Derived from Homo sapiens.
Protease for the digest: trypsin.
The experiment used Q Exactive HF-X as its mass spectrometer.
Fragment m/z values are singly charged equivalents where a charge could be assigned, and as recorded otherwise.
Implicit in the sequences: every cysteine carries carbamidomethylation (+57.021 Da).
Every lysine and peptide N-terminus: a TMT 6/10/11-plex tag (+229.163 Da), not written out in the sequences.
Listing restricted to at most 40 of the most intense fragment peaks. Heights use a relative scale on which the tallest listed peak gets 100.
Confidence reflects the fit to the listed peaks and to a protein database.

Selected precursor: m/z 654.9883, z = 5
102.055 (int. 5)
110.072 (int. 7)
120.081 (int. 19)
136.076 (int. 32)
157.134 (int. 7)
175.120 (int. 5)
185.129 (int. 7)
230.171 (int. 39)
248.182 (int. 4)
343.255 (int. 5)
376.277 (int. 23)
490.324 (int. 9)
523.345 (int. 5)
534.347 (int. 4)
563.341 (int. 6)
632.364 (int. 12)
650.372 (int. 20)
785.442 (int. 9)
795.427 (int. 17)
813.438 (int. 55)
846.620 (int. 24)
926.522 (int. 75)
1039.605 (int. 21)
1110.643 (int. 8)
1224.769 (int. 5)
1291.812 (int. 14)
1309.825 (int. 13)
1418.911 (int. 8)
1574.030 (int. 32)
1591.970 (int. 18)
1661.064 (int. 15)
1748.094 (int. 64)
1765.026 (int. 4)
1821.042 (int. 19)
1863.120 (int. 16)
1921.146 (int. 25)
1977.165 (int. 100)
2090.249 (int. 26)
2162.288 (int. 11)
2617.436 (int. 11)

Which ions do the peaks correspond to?
y1+ at 376.277, y3+ at 846.620, y8+ at 1574.030, y9+ at 1661.064, y10+ at 1748.094, y11+ at 1863.120, y13+ at 1977.165, y14+ at 2090.249, b3+ at 563.341, b4+ at 650.372, b5+ at 813.438, b6+ at 926.522, b7+ at 1039.605, b8+ at 1110.643, b4-H2O+ at 632.364, b5-H2O+ at 795.427, a5+ at 785.442, int. LA-CO at 157.134, int. LA at 185.129, Y immonium at 136.076, cleaved tag at 230.171

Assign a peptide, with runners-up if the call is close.
YVASYLLAALGGN(deam)SSPSAKDIKK (very likely)

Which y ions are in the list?
y1, y3, y8, y9, y10, y11, y13 and y14.